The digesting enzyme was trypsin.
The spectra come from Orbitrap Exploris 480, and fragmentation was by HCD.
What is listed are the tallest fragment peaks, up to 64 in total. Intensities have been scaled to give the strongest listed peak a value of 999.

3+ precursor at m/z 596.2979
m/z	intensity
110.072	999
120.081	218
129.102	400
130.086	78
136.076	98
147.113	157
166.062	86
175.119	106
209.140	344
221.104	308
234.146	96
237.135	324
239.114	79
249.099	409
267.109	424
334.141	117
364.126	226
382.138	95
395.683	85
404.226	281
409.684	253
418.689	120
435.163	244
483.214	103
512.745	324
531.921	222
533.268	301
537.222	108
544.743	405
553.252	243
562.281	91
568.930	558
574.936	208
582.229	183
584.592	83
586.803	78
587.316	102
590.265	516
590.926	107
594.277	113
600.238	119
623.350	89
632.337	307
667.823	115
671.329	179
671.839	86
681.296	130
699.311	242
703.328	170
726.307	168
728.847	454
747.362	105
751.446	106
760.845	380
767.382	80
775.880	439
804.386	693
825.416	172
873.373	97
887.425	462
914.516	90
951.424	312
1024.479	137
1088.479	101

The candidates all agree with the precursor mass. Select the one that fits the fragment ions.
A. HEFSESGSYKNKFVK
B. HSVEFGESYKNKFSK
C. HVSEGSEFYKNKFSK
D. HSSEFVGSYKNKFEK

Select C (HVSEGSEFYKNKFSK).

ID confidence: 0.99
Assignments:
y1: 147.11
y2: 234.15
y5: 623.35
y6: 751.45
y7: 914.52
y13 2+: 775.88
y14 2+: 825.42
b2: 237.14
b7: 726.31
b8: 873.37
y1-H2O: 129.10
y1-NH3: 130.09
y9-H2O 2+: 586.80
a2: 209.14
imm(H): 110.07
imm(F): 120.08
imm(Y): 136.08
Probably co-isolated: EHDAFVHM(+15.99)GDVEGATR (3+), giving y1 175.12, b2 267.11, b3 382.14, y4 404.23, y5 533.27, b5 600.24, y6 632.34, b6 699.31, y7 747.36, y8 804.39, y9 951.42, y10 1088.48